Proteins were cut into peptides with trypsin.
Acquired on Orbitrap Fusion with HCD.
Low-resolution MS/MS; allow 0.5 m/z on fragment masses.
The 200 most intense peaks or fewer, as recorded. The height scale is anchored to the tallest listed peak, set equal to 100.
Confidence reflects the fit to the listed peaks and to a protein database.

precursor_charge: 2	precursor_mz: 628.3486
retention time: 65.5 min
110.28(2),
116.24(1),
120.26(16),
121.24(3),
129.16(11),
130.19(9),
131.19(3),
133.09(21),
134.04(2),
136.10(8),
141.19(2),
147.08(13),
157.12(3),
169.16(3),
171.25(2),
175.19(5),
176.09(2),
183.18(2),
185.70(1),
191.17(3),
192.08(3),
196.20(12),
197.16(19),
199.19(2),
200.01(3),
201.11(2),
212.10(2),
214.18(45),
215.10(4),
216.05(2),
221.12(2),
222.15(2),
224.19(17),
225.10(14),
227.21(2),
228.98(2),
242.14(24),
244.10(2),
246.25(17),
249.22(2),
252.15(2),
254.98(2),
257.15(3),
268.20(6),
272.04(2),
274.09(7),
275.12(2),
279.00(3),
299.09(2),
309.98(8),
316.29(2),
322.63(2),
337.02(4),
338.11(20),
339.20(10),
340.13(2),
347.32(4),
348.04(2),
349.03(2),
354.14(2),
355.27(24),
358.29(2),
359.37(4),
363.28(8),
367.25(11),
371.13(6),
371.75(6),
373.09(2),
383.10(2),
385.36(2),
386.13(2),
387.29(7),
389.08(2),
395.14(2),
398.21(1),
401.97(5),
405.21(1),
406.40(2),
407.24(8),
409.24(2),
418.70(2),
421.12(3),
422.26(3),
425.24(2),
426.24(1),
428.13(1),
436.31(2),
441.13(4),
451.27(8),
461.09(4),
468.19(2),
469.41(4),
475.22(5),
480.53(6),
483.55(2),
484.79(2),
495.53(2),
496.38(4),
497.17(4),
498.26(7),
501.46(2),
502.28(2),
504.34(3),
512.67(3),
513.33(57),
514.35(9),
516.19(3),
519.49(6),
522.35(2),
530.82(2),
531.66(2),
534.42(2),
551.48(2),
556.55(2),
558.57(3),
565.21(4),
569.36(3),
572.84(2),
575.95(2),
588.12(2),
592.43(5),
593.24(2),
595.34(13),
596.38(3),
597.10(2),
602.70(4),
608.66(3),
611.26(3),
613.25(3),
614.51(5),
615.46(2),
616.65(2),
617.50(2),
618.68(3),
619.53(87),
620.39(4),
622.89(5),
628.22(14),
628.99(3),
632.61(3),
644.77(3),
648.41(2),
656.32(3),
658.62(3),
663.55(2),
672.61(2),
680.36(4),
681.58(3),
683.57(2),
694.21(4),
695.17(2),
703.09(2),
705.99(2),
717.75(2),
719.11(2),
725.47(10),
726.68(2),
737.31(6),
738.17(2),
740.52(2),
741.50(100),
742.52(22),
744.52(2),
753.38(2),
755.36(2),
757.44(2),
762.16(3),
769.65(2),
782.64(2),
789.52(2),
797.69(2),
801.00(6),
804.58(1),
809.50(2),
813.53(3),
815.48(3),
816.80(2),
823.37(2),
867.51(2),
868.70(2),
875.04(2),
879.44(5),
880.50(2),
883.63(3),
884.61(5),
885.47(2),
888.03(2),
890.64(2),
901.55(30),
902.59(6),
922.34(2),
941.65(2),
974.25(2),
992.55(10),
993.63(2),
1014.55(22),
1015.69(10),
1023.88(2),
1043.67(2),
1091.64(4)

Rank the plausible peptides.
1. QLLC[+57.0215]PMPGLVK | 99%

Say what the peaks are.
129.16: y(1)-H2O, 147.08: y(1), 214.18: a(2), 224.19: b(2)-H2O, 242.14: b(2), 246.25: y(2), 338.11: b(3)-NH3, 355.27: b(3), 359.37: y(3), 496.38: y(5)-NH3, 498.26: b(4)-NH3, 513.33: y(5), 514.35: y(5) isotope, 595.34: b(5)-NH3, 596.38: b(5)-NH3 isotope, 619.53: precursor-H2O++, 741.50: y(7), 742.52: y(7) isotope, 879.44: b(8)-H2O, 901.55: y(8), 902.59: y(8) isotope, 992.55: b(9)-H2O, 993.63: b(9)-H2O isotope, 1014.55: y(9), 1015.69: y(9) isotope, 1091.64: b(10)-H2O